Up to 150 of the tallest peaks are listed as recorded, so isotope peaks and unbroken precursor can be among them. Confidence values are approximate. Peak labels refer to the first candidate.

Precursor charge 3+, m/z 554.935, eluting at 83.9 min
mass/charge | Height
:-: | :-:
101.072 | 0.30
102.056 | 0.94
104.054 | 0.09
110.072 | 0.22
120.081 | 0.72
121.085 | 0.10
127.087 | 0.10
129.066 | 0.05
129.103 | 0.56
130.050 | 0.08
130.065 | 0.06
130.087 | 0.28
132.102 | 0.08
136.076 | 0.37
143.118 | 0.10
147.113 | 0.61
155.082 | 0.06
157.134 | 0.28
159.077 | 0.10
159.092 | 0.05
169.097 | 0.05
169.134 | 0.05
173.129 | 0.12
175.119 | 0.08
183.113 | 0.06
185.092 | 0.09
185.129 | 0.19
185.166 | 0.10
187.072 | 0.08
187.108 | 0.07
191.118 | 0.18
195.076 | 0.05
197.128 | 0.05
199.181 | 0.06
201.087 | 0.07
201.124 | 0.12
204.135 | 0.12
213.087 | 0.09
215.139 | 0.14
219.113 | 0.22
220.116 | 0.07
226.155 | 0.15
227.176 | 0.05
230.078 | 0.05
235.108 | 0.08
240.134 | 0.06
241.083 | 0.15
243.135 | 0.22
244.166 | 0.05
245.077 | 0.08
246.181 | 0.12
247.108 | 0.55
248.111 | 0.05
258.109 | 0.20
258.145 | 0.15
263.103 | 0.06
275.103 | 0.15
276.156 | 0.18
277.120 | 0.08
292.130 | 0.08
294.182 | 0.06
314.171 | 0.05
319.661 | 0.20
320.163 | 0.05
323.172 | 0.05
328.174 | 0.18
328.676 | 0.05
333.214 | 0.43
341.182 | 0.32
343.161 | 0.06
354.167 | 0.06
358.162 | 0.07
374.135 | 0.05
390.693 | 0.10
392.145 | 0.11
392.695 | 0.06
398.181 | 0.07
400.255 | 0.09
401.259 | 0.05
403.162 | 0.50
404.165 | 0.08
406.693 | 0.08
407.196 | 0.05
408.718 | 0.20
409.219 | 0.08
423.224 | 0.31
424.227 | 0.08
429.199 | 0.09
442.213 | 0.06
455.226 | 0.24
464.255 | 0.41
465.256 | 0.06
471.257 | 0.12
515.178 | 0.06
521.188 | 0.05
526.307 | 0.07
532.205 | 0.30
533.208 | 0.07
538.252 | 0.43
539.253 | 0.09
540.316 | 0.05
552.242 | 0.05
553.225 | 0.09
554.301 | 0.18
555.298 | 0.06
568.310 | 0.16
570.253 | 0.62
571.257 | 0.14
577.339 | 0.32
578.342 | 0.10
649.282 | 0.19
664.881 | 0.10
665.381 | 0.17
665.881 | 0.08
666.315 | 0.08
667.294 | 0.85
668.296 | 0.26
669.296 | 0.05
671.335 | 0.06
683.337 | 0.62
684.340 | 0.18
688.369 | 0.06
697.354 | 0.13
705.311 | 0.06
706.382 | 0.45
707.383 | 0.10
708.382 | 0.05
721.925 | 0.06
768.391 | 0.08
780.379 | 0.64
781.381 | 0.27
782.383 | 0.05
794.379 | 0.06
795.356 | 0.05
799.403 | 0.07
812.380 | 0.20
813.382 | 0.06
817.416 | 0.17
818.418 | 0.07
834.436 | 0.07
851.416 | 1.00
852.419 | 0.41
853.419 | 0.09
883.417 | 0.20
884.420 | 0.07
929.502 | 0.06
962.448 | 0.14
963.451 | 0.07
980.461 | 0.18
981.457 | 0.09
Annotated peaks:
y1 +K	147.113
y2 +E	276.156
y3 +F	423.224
y4 +D	538.252
y5 +E	667.294
y6 +L	780.379
y6^2+	390.693
y7 +A	851.416
y8 +E	980.461
b2 +DP	213.087
b3 +K	341.182
b4 +N	455.226
b5 +N(deam)	570.253
b6 +L	683.337
b7 +E	812.380
b7^2+	406.693
b8 +A	883.417
b8^2+	442.213
y1-H2O	129.103
y1-NH3	130.087
y2-H2O	258.145
y5-H2O	649.282
y8-H2O	962.448
b2-H2O	195.076
b3-H2O	323.172
b4-H2O^2+	219.113
b5-H2O	552.242
b5-NH3	553.225
b5-NH3^2+	277.120
b6-NH3	666.315
b7-NH3	795.356
b7-NH3^2+	398.181
a2	185.092
int. AL-CO	157.134
int. AL	185.129
int. EA	201.087
int. LE-CO	215.139
int. PK	226.155
int. NN(deam)	230.078
int. DF-CO	235.108
int. LE	243.135
int. ED	245.077
int. DF	263.103
int. LEA	314.171
int. NN(deam)L	343.161
int. N(deam)LE	358.162
int. EDF-H2O	374.135
int. EDF	392.145
int. N(deam)LEA	429.199
int. KNN(deam)L	471.257
int. EDFE	521.188
int. PKNN(deam)L	568.310
int. PKNN(deam)LE	697.354
imm(E)	102.056
imm(F)	120.081
imm(F) iso1	121.085
b7^2+ iso1	407.196
y3 iso1	424.227
y4 iso1	539.253
b5 iso1	571.257
y5 iso1	668.296
y5 iso2	669.296
b6 iso1	684.340
y6 iso1	781.381
y6 iso2	782.383
b7 iso1	813.382
y7 iso1	852.419
y7 iso2	853.419
b8 iso1	884.420
y8-H2O iso1	963.451
y8 iso1	981.457
Candidate peptides:
1) DPKNN(deam)LEALEDFEK (0.85)
2) DPKN(deam)NLEALEDFEK (0.10)
Chemical formula: C72H111N17O28 | Protein match: Lipocalin-1 (LCN1, P31025) | Location: 137-150 | Taxon: Homo sapiens | Stretches of unproven order: D1-P2

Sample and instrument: Organism: Homo sapiens. Sample conditions: material: saliva; clinical group: healthy; fraction: 2. Proteins were proteolysed with trypsin. Fragmented using HCD.